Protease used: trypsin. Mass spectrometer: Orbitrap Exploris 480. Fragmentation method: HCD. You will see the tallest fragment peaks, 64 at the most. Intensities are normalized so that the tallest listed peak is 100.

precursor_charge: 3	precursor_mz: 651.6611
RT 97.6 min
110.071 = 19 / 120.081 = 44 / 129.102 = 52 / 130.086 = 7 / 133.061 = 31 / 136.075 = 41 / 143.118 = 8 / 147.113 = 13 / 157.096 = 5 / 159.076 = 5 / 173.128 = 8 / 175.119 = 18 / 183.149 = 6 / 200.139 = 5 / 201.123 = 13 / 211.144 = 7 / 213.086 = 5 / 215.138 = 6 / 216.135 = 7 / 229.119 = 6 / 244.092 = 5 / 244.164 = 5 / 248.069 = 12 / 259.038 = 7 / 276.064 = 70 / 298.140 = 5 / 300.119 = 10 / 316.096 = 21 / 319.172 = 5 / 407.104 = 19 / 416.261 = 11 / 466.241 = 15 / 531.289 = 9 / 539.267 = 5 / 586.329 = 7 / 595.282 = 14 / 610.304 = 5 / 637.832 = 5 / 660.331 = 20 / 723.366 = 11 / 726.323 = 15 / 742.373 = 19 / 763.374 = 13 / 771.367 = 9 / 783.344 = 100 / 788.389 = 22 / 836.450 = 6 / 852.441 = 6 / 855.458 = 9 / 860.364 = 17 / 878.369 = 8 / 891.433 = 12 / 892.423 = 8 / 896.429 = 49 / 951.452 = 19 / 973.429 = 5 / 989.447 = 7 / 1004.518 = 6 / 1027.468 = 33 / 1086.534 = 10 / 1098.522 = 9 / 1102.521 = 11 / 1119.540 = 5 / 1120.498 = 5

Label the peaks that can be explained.
120.081 imm(F), 136.075 imm(Y), 175.119 y1, 200.139 b2, 416.261 y3, 531.289 y4, 660.331 y5, 742.373 b7, 771.367 y6-17, 788.389 y6, 855.458 b8, 951.452 y7, 1098.522 y8

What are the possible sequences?
AKADIQDIFYQEDQIR, probability 99%
Likely also present: DC[Carbamidomethyl]MLGMEFSGR, charge 2, m/z 651.77; its peaks: 276.064 b2, 319.172 y3, 407.104 b3, 466.241 y4, 595.282 y5, 726.323 y6, 783.344 y7, 896.429 y8, 1027.468 y9